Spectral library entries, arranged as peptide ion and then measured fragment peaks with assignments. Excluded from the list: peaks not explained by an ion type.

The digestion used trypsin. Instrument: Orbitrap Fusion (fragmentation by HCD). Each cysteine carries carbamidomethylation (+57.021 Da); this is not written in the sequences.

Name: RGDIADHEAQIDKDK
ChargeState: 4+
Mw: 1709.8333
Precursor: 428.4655
peaks:
  - {mz: 147.112, rel: 100, ion: "y1"}
  - {mz: 187.106, rel: 22, ion: "y3-NH3++"}
  - {mz: 244.128, rel: 28, ion: "y2-H2O"}
  - {mz: 262.138, rel: 48, ion: "y2"}
  - {mz: 329.155, rel: 82, ion: "b3"}
  - {mz: 383.183, rel: 19, ion: "b7++"}
  - {mz: 390.232, rel: 24, ion: "y3"}
  - {mz: 442.238, rel: 37, ion: "b4"}
  - {mz: 447.704, rel: 37, ion: "b8++"}
  - {mz: 483.223, rel: 32, ion: "b9++"}
  - {mz: 505.258, rel: 42, ion: "y4"}
  - {mz: 628.301, rel: 44, ion: "b6"}
Confidence in the match: 0.99

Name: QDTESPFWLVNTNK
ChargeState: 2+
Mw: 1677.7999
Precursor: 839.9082
peaks:
  - {mz: 147.113, rel: 51, ion: "y1"}
  - {mz: 159.092, rel: 51, ion: "immonium W"}
  - {mz: 199.071, rel: 28, ion: "int(DT-H2O)"}
  - {mz: 213.087, rel: 35, ion: "int(TE-H2O)"}
  - {mz: 216.098, rel: 36, ion: "a2"}
  - {mz: 217.082, rel: 23, ion: "int(DT)"}
  - {mz: 217.133, rel: 21, ion: "int(PF-CO)"}
  - {mz: 226.082, rel: 59, ion: "b2-H2O"}
  - {mz: 227.066, rel: 30, ion: "b2-NH3"}
  - {mz: 231.098, rel: 19, ion: "int(TE)"}
  - {mz: 244.093, rel: 100, ion: "b2"}
  - {mz: 245.129, rel: 27, ion: "int(PF)"}
  - {mz: 261.157, rel: 40, ion: "y2"}
  - {mz: 327.130, rel: 30, ion: "b3-H2O"}
  - {mz: 328.114, rel: 30, ion: "b3-NH3"}
  - {mz: 345.141, rel: 27, ion: "b3"}
  - {mz: 362.204, rel: 32, ion: "y3"}
  - {mz: 431.208, rel: 31, ion: "int(PFW)"}
  - {mz: 456.173, rel: 22, ion: "b4-H2O"}
  - {mz: 461.204, rel: 22, ion: "int(ESPF)"}
  - {mz: 476.247, rel: 83, ion: "y4"}
  - {mz: 543.204, rel: 19, ion: "b5-H2O"}
  - {mz: 544.191, rel: 22, ion: "b5-NH3"}
  - {mz: 544.293, rel: 29, ion: "int(PFWL)"}
  - {mz: 575.315, rel: 68, ion: "y5"}
  - {mz: 688.400, rel: 55, ion: "y6"}
  - {mz: 874.479, rel: 50, ion: "y7"}
  - {mz: 1021.545, rel: 21, ion: "y8"}
  - {mz: 1022.553, rel: 22, ion: "y8 iso1"}
  - {mz: 1118.600, rel: 100, ion: "y9"}
  - {mz: 1205.629, rel: 40, ion: "y10"}
  - {mz: 1435.718, rel: 23, ion: "y12"}
Confidence in the match: 0.99

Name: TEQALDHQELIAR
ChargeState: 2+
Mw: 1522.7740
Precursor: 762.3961
peaks:
  - {mz: 158.091, rel: 14, ion: "y1-NH3"}
  - {mz: 172.107, rel: 14, ion: "int(QA-CO)"}
  - {mz: 175.118, rel: 92, ion: "y1"}
  - {mz: 200.101, rel: 39, ion: "int(QA)"}
  - {mz: 203.101, rel: 65, ion: "a2"}
  - {mz: 215.138, rel: 14, ion: "int(EL-CO)"}
  - {mz: 229.128, rel: 11, ion: "y2-NH3"}
  - {mz: 230.112, rel: 11, ion: "int(EQ-CO)"}
  - {mz: 231.096, rel: 70, ion: "b2"}
  - {mz: 243.132, rel: 19, ion: "int(EL)"}
  - {mz: 246.154, rel: 58, ion: "y2"}
  - {mz: 258.107, rel: 18, ion: "int(EQ)"}
  - {mz: 311.133, rel: 10, ion: "int(EQA-H2O)"}
  - {mz: 329.143, rel: 11, ion: "int(EQA)"}
  - {mz: 341.144, rel: 10, ion: "b3-H2O"}
  - {mz: 359.154, rel: 69, ion: "b3"}
  - {mz: 359.238, rel: 29, ion: "y3"}
  - {mz: 412.180, rel: 14, ion: "b4-H2O"}
  - {mz: 428.212, rel: 10, ion: "int(QALD)"}
  - {mz: 430.190, rel: 65, ion: "b4"}
  - {mz: 472.321, rel: 31, ion: "y4"}
  - {mz: 601.363, rel: 34, ion: "y5"}
  - {mz: 638.835, rel: 16, ion: "y11-NH3++"}
  - {mz: 658.302, rel: 10, ion: "b6"}
  - {mz: 729.421, rel: 55, ion: "y6"}
  - {mz: 753.880, rel: 10, ion: "p-NH3++"}
  - {mz: 866.479, rel: 100, ion: "y7"}
  - {mz: 981.504, rel: 100, ion: "y8"}
  - {mz: 1094.587, rel: 56, ion: "y9"}
  - {mz: 1165.624, rel: 37, ion: "y10"}
  - {mz: 1276.654, rel: 11, ion: "y11-NH3"}
  - {mz: 1293.678, rel: 18, ion: "y11"}
Confidence in the match: 0.99

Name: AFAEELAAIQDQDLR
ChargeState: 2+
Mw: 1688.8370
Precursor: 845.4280
peaks:
  - {mz: 175.118, rel: 100, ion: "y1"}
  - {mz: 191.117, rel: 37, ion: "a2"}
  - {mz: 219.112, rel: 56, ion: "b2"}
  - {mz: 288.201, rel: 75, ion: "y2"}
  - {mz: 330.128, rel: 36, ion: "int(AEE)"}
  - {mz: 403.228, rel: 36, ion: "y3"}
  - {mz: 646.314, rel: 41, ion: "y5"}
  - {mz: 774.370, rel: 57, ion: "y6"}
  - {mz: 887.453, rel: 46, ion: "y7"}
  - {mz: 958.490, rel: 63, ion: "y8"}
  - {mz: 1029.527, rel: 65, ion: "y9"}
  - {mz: 1142.606, rel: 34, ion: "y10"}
Confidence in the match: 0.99